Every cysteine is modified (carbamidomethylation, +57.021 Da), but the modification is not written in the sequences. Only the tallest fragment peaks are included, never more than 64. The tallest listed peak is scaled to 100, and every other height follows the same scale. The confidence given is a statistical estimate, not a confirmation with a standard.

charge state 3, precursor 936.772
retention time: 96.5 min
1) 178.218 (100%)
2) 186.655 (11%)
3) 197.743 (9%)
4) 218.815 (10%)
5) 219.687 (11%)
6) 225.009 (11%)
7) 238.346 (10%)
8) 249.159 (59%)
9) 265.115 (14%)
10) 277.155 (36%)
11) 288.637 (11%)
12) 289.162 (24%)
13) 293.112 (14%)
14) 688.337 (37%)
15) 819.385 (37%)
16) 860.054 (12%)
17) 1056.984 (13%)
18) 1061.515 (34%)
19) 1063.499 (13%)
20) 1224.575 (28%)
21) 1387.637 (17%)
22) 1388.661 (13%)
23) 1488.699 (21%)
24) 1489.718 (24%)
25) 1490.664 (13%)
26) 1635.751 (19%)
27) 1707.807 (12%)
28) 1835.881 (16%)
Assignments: 289.162: y2 +NR | 688.337: y6 | 819.385: y7 +M | 1061.515: y8 +K[GG] | 1224.575: y9 +Y | 1387.637: y10 +Y | 1488.699: y11 +T | 1635.751: y12 +F | 277.155: b2 +YL | 249.159: a2 | 293.112: YE internal
Best candidate: YLYEEYLQAFTYYK[GG]MGNLDNR
Assignment confidence: fairly high, 90%
PTMs: a diglycine remnant of ubiquitin on K14 | Molecular formula: C129H182N30O39S | Calculated monoisotopic mass: 2807.2901 Da | Protein's organism: Homo sapiens | Observed mass: 2807.294 Da | Residues whose order the peaks leave open: Y1-L2, Y3-A9, G16-D19, N20-R21

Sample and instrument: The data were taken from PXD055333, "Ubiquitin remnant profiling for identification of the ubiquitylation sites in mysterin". The specimen is from Homo sapiens. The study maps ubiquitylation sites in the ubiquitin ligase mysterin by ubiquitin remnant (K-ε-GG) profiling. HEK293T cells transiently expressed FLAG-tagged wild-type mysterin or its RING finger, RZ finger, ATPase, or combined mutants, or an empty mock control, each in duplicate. Recorded for this sample: strain: HEK293T; material: cells; genotype: mysterin RING finger and ATPase mutant (H4014N/K2426A/K2775A) overexpression; extract: K-ε-GG ubiquitin remnant peptide enrichment. The proteins had been digested by trypsin. Spectra from Orbitrap Fusion Lumos, fragmentation method HCD.